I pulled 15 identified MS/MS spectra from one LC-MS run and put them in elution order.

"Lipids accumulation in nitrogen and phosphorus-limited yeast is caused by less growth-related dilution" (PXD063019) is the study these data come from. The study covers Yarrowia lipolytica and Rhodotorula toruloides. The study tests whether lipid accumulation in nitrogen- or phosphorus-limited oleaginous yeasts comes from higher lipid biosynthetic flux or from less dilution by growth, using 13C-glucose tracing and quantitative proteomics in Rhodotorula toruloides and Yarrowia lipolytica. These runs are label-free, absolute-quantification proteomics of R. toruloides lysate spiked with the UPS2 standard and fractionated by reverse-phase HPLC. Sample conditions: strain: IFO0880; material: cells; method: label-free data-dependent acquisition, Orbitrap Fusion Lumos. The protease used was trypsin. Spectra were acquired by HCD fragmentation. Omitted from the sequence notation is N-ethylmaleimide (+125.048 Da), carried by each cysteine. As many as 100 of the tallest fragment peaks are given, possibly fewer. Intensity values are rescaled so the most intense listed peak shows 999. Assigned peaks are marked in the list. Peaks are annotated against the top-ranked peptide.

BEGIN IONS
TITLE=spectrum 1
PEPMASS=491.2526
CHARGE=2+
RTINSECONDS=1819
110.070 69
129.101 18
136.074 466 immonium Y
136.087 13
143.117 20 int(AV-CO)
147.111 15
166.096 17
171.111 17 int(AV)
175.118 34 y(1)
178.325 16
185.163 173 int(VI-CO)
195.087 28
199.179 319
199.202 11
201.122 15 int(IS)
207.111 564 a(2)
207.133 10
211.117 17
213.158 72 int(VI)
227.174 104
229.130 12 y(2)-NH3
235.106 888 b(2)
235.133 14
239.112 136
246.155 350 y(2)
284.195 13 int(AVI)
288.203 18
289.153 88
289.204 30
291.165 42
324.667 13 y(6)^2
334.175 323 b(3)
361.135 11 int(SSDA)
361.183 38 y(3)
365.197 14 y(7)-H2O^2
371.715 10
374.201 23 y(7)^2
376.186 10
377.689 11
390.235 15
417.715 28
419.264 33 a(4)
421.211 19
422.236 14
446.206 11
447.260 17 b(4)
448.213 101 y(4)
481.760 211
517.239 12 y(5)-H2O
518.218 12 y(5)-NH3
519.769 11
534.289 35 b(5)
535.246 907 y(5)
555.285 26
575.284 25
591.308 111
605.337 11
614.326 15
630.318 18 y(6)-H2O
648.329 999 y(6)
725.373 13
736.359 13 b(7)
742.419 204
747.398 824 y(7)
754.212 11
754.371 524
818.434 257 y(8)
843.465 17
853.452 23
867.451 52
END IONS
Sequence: YAVISSDAR [confident, 99%]
Calculated monoisotopic mass: 980.4927 Da; Cleavages seen: 8 of 8; Measured neutral mass: 980.491 Da
Likely also present: IIYGGSVSGK, charge 2, m/z 490.77; its peaks: y(1) at 147.111, b(2) at 227.174, y(3) at 291.165, b(3) at 390.235, b(6) at 591.308, y(8) at 754.371, y(9) at 867.451

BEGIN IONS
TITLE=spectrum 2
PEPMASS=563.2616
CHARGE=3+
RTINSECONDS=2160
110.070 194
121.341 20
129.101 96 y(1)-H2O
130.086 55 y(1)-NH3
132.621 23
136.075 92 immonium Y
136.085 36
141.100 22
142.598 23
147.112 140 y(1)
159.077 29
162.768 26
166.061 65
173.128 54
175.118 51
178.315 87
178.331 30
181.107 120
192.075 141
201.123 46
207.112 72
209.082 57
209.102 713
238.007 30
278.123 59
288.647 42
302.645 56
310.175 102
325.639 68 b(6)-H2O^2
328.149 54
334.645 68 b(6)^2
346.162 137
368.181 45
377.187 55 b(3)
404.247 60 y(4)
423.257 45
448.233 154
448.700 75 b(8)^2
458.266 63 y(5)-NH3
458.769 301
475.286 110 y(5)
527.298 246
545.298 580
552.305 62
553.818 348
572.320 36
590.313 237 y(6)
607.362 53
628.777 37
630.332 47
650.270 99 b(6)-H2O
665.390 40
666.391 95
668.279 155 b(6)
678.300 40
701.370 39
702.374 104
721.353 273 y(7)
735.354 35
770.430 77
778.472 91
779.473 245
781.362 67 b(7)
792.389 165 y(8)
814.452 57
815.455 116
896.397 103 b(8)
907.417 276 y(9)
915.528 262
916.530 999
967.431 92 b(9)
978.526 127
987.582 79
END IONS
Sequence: YRGM[+15.9949]GSIDAMDAGTVK [confident, 99%]
Calculated monoisotopic mass: 1686.7705 Da; Cleavages seen: 9 of 15; Measured neutral mass: 1686.763 Da
Likely also present: AHHLIELYK, charge 2, m/z 562.32; its peaks: b(2) at 209.102, y(2) at 310.175, b(3) at 346.162, y(3) at 423.257, b(6) at 701.370, y(6) at 778.472, b(7) at 814.452, y(7) at 915.528

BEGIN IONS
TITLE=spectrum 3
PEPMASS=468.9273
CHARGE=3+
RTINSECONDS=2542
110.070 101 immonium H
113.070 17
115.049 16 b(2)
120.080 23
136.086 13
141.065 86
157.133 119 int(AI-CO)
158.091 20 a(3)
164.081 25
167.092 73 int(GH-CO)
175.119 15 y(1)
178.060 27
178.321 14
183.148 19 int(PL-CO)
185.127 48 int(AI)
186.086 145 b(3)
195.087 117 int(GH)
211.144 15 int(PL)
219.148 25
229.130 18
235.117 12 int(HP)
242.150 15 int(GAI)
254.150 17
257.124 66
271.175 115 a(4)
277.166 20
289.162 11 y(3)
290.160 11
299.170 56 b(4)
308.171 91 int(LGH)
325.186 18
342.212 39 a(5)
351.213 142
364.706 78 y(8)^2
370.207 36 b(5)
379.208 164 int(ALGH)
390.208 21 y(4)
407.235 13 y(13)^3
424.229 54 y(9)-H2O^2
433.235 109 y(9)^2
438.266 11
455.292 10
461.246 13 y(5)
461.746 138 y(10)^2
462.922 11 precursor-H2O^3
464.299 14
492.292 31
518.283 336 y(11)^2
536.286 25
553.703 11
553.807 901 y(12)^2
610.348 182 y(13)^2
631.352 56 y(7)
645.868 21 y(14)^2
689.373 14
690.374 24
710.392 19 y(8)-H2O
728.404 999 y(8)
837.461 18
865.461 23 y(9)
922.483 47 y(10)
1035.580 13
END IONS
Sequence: GGAIALGHPLGATGGR [confident, 99%]
Calculated monoisotopic mass: 1403.7633 Da; Cleavages seen: 12 of 15; Measured neutral mass: 1403.760 Da

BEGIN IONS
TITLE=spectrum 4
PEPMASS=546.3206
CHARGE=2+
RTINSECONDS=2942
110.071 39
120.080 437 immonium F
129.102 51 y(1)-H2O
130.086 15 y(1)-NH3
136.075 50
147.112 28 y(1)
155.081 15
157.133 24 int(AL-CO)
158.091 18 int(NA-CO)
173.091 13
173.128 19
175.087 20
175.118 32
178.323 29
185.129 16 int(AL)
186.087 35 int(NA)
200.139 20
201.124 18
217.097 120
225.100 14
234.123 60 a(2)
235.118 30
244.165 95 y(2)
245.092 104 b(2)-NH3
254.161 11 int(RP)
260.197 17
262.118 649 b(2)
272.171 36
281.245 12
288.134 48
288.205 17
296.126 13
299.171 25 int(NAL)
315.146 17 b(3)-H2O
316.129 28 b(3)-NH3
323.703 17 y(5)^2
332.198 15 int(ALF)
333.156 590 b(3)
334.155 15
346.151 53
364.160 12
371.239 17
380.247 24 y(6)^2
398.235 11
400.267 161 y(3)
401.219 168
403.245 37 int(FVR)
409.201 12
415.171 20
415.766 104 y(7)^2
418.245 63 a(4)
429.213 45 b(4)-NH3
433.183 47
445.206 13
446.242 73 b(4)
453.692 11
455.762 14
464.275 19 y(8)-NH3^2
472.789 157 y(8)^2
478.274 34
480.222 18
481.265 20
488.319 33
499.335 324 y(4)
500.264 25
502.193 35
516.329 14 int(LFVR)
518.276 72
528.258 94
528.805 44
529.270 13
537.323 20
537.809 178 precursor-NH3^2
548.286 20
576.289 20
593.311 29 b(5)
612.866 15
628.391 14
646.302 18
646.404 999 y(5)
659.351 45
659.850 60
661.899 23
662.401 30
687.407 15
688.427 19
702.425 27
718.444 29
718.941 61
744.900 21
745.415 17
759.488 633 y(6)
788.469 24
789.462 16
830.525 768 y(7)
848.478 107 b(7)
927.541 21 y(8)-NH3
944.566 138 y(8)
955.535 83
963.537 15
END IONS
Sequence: FNALFVRPK [confident, 99%]
Calculated monoisotopic mass: 1090.6287 Da; Cleavages seen: 8 of 8; Measured neutral mass: 1090.627 Da

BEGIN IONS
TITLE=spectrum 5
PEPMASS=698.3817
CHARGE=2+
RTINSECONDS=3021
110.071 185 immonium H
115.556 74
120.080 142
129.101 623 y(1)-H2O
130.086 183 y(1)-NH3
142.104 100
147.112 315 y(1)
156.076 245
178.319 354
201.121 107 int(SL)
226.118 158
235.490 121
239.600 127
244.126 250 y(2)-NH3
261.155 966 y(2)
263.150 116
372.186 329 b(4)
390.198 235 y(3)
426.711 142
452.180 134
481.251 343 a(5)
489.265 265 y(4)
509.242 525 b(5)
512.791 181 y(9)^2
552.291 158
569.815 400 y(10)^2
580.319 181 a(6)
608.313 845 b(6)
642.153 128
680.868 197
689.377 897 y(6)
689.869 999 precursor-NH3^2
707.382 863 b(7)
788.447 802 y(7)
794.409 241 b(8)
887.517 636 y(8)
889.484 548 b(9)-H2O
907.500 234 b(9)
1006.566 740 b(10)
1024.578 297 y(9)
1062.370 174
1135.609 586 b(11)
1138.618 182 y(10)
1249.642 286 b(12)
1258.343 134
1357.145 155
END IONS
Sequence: SGLNHVVSLVENK [confident, 99%]
Calculated monoisotopic mass: 1394.7518 Da; Cleavages seen: 10 of 12; Measured neutral mass: 1394.749 Da

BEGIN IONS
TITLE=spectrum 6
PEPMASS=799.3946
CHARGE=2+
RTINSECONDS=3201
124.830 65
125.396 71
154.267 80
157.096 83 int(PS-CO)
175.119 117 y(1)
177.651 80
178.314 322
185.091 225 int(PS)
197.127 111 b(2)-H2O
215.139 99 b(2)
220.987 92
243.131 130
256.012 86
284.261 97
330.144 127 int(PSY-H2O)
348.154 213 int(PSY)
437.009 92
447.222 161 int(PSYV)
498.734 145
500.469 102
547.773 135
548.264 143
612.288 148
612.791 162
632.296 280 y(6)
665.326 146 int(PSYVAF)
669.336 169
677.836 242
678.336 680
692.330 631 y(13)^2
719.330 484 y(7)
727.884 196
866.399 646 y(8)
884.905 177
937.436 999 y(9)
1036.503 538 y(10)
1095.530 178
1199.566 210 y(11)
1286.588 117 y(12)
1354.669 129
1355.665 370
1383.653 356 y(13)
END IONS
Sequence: ITPSYVAFSPSSGER [confident, 99%]
Calculated monoisotopic mass: 1596.7784 Da; Cleavages seen: 9 of 14; Measured neutral mass: 1596.775 Da

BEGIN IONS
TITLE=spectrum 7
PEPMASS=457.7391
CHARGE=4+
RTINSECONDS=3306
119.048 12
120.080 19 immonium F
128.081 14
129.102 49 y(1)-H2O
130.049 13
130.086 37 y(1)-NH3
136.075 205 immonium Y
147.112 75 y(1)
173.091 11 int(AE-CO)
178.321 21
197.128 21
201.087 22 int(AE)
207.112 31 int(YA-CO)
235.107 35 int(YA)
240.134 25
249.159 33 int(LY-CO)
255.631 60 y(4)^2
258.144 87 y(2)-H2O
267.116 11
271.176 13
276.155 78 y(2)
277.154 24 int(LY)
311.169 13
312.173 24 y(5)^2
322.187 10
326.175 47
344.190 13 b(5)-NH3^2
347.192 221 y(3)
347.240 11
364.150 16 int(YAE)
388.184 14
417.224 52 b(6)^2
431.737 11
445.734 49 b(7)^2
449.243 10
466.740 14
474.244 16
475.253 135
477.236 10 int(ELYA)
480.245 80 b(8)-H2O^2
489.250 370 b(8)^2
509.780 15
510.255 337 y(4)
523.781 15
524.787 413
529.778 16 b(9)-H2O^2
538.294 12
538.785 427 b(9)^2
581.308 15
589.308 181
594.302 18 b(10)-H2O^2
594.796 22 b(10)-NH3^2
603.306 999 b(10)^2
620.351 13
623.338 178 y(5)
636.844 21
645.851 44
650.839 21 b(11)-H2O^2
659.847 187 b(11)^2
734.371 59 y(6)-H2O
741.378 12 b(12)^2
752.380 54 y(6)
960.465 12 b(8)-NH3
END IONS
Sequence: RFRFPEGSVELYAEK [confident, 99%]
Calculated monoisotopic mass: 1826.9315 Da; Cleavages seen: 9 of 14; Measured neutral mass: 1826.927 Da

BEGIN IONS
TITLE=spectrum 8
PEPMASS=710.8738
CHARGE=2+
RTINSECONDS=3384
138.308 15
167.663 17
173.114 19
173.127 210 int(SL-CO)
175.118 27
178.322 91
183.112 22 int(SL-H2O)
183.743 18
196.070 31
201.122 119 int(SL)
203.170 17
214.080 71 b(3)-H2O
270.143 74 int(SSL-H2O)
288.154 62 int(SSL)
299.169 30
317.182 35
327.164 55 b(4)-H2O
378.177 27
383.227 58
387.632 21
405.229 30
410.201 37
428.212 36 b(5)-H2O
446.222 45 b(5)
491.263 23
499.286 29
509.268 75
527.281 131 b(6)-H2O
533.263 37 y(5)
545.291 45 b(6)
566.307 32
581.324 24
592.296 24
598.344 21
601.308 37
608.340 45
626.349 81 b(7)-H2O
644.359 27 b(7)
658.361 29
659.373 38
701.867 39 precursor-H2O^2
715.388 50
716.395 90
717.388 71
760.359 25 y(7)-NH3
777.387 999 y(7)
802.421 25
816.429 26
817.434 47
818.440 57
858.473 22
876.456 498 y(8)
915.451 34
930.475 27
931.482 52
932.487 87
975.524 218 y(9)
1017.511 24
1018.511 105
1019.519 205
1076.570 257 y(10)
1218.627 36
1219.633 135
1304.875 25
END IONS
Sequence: GSSLTVVPFNQGSK [fairly confident, 90%]
Calculated monoisotopic mass: 1419.7358 Da; Cleavages seen: 5 of 13; Measured neutral mass: 1419.733 Da

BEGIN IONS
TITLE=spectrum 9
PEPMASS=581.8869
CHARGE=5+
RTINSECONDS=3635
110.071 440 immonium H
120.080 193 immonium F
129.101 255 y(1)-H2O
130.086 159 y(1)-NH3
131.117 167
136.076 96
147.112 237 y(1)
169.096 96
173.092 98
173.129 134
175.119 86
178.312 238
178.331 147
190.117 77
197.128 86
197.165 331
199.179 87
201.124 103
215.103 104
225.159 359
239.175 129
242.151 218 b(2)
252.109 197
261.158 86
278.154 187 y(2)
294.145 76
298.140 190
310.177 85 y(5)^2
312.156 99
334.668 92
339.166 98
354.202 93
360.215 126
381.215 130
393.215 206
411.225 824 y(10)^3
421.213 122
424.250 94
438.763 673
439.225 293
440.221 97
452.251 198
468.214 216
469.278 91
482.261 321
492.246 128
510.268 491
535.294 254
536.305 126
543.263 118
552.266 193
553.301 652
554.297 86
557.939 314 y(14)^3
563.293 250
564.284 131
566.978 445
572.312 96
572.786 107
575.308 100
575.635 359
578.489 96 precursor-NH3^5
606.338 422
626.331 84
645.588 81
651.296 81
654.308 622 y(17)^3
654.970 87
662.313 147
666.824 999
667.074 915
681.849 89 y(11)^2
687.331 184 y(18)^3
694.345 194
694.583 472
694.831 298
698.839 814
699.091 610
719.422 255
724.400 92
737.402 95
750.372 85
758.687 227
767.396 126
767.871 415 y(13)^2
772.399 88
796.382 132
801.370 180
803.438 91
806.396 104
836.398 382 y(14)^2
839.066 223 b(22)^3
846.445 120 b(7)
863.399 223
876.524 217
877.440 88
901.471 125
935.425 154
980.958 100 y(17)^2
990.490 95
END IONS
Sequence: LQAREFTVSAMHGDMEQAQREVIMK [confident, 99%]
Calculated monoisotopic mass: 2904.4045 Da; Cleavages seen: 11 of 24; Measured neutral mass: 2904.398 Da

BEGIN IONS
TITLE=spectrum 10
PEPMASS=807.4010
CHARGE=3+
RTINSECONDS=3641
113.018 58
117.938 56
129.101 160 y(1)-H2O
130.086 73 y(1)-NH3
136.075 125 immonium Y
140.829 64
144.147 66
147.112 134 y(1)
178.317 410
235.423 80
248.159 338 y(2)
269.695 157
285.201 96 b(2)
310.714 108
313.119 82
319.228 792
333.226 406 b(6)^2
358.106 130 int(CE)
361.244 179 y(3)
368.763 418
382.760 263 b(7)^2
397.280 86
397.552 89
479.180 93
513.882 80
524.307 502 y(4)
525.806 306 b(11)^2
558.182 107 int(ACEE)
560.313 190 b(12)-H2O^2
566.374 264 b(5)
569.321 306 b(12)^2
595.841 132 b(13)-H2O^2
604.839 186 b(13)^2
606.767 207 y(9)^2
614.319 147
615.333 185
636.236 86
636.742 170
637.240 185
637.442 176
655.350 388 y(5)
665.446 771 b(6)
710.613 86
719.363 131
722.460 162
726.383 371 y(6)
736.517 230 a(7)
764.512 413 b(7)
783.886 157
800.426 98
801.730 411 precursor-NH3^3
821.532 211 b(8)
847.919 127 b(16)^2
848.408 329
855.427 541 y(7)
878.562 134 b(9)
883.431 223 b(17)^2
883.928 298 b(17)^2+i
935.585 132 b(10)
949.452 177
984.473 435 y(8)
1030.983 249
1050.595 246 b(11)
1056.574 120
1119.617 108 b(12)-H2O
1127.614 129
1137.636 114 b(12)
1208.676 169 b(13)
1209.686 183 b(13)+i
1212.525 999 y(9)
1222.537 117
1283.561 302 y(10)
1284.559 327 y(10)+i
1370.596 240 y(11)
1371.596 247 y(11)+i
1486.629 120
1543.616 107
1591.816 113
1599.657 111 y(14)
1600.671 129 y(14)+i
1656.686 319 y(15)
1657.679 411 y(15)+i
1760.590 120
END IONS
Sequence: RKPLAVVGGGDSACEEAMYLTK [confident, 99%]
Calculated monoisotopic mass: 2419.1876 Da; Cleavages seen: 18 of 21; Measured neutral mass: 2419.181 Da

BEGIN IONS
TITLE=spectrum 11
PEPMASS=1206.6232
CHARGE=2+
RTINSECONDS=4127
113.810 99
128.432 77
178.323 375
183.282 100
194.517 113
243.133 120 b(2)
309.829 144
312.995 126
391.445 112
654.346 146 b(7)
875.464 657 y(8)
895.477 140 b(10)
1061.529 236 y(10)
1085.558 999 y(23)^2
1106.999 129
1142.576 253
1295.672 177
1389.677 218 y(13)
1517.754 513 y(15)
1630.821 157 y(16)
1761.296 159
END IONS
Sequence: IEPGSAVGAIGAQSIGEPGTQMTLK [fairly confident, 90%]
Calculated monoisotopic mass: 2411.2366 Da; Cleavages seen: 7 of 24; Measured neutral mass: 2411.232 Da

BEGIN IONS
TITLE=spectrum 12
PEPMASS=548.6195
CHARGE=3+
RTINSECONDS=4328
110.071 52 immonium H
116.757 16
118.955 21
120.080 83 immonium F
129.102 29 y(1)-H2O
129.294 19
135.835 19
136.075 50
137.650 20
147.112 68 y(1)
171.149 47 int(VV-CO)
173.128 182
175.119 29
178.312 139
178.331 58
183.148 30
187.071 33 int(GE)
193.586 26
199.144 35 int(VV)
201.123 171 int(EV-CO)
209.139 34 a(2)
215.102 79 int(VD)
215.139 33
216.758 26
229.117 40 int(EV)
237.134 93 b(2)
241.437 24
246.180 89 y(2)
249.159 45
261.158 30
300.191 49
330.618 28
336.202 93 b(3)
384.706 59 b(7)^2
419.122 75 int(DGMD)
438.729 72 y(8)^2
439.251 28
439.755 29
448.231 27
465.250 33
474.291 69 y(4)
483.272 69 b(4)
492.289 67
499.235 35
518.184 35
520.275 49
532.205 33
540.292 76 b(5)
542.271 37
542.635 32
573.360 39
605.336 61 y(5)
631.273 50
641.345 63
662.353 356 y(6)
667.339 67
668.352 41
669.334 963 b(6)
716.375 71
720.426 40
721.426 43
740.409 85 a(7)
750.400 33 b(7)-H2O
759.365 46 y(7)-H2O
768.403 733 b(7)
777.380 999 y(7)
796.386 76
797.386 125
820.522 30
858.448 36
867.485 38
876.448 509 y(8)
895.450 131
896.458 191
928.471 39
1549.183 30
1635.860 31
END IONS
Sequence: HVVFGEVVDGMDIVK [confident, 99%]
Calculated monoisotopic mass: 1642.8389 Da; Cleavages seen: 12 of 14; Measured neutral mass: 1642.837 Da

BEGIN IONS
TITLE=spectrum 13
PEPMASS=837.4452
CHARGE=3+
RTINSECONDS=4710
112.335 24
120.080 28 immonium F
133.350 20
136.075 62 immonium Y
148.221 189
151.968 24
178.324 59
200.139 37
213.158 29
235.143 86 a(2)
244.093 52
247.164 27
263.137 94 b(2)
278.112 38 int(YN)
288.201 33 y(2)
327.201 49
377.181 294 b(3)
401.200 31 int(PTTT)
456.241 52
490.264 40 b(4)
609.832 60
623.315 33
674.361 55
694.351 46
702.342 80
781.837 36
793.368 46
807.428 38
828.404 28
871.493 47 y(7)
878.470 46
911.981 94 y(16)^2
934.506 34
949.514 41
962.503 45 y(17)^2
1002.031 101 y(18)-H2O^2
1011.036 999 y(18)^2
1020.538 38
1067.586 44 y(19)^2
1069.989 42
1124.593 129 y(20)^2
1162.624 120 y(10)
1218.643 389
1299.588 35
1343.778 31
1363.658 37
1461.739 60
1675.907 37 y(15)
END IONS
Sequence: VYNLPTFPTTTIGSFPQTKEIR [fairly confident, 90%]
Calculated monoisotopic mass: 2509.3217 Da; Cleavages seen: 9 of 21; Measured neutral mass: 2509.314 Da

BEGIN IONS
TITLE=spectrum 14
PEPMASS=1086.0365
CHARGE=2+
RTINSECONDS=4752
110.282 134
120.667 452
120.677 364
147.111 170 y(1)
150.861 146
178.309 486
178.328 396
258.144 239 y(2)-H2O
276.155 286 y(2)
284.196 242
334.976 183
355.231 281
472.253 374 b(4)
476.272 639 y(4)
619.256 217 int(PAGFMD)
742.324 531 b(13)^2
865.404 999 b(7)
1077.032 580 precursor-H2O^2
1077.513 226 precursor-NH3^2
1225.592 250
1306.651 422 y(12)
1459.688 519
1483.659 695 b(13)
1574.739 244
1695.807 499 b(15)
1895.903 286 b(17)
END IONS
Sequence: VRTDETYPAGFMDVISIEK [fairly confident, 90%]
Calculated monoisotopic mass: 2170.0616 Da; Cleavages seen: 6 of 18; Measured neutral mass: 2170.058 Da

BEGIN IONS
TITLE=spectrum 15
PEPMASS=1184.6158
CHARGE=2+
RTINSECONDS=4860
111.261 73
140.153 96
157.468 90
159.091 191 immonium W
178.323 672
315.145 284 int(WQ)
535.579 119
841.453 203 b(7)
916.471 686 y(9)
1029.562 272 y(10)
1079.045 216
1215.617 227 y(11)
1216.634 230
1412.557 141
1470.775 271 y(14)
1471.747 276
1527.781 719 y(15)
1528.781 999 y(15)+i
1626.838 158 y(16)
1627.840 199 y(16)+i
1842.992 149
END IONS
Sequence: LVWQSQVGPSAWLGPQTSDAIK [fairly confident, 90%]
Calculated monoisotopic mass: 2367.2223 Da; Cleavages seen: 6 of 21; Measured neutral mass: 2367.217 Da